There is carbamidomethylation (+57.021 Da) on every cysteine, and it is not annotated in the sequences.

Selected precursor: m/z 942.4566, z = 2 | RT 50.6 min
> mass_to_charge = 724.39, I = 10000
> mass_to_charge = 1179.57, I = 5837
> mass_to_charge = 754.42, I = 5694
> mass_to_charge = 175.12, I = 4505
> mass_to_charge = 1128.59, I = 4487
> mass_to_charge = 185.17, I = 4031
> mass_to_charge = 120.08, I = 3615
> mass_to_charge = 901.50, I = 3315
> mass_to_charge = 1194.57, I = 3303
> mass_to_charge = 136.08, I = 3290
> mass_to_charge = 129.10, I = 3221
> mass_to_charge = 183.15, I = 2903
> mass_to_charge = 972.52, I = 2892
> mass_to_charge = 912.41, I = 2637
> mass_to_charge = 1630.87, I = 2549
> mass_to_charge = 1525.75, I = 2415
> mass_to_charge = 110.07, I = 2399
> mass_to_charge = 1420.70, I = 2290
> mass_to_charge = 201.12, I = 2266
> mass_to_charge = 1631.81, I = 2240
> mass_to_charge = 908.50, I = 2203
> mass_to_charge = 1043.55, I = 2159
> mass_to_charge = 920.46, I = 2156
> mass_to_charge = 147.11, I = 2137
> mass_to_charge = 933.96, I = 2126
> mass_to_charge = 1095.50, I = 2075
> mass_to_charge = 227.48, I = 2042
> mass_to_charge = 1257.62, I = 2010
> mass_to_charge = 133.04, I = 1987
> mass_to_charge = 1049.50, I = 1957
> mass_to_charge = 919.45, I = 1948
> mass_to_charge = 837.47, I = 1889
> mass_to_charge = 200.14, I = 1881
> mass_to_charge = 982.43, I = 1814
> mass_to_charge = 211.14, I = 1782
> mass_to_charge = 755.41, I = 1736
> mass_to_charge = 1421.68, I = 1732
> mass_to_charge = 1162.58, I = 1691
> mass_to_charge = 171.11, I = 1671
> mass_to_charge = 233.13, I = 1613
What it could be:
#1 Q(-17.03)LETEEQAAFPLGGASPR [long shot, 20%]
#2 QLETEEQ(-17.03)AAFPLGGASPR [long shot, 20%]
The fragments leave the site open.
Peak identities under the best match:
> mass_to_charge = 724.39, I = 10000, label = n/a
> mass_to_charge = 1179.57, I = 5837, label = n/a
> mass_to_charge = 754.42, I = 5694, label = y8
> mass_to_charge = 175.12, I = 4505, label = y1
> mass_to_charge = 1128.59, I = 4487, label = n/a
> mass_to_charge = 185.17, I = 4031, label = n/a
> mass_to_charge = 120.08, I = 3615, label = imm F
> mass_to_charge = 901.50, I = 3315, label = y9
> mass_to_charge = 1194.57, I = 3303, label = n/a
> mass_to_charge = 136.08, I = 3290, label = n/a
> mass_to_charge = 129.10, I = 3221, label = n/a
> mass_to_charge = 183.15, I = 2903, label = n/a
> mass_to_charge = 972.52, I = 2892, label = y10
> mass_to_charge = 912.41, I = 2637, label = b8
> mass_to_charge = 1630.87, I = 2549, label = n/a
> mass_to_charge = 1525.75, I = 2415, label = n/a
> mass_to_charge = 110.07, I = 2399, label = n/a
> mass_to_charge = 1420.70, I = 2290, label = n/a
> mass_to_charge = 201.12, I = 2266, label = n/a
> mass_to_charge = 1631.81, I = 2240, label = n/a
> mass_to_charge = 908.50, I = 2203, label = n/a
> mass_to_charge = 1043.55, I = 2159, label = y11
> mass_to_charge = 920.46, I = 2156, label = n/a
> mass_to_charge = 147.11, I = 2137, label = n/a
> mass_to_charge = 933.96, I = 2126, label = p-NH3^2+
> mass_to_charge = 1095.50, I = 2075, label = n/a
> mass_to_charge = 227.48, I = 2042, label = n/a
> mass_to_charge = 1257.62, I = 2010, label = n/a
> mass_to_charge = 133.04, I = 1987, label = n/a
> mass_to_charge = 1049.50, I = 1957, label = n/a
> mass_to_charge = 919.45, I = 1948, label = n/a
> mass_to_charge = 837.47, I = 1889, label = n/a
> mass_to_charge = 200.14, I = 1881, label = n/a
> mass_to_charge = 982.43, I = 1814, label = n/a
> mass_to_charge = 211.14, I = 1782, label = n/a
> mass_to_charge = 755.41, I = 1736, label = n/a
> mass_to_charge = 1421.68, I = 1732, label = n/a
> mass_to_charge = 1162.58, I = 1691, label = n/a
> mass_to_charge = 171.11, I = 1671, label = n/a
> mass_to_charge = 233.13, I = 1613, label = n/a

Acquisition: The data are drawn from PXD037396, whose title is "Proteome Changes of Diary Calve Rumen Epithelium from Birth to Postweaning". Material from Bos taurus was analysed. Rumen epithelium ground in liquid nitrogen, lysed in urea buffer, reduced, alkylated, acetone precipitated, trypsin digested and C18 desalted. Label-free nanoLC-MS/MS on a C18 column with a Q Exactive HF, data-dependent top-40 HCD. Conditions of this sample: strain: Holstein; material: rumen epithelium. The peptides come from proteins digested with trypsin. Run on Q Exactive HF, fragmented with HCD.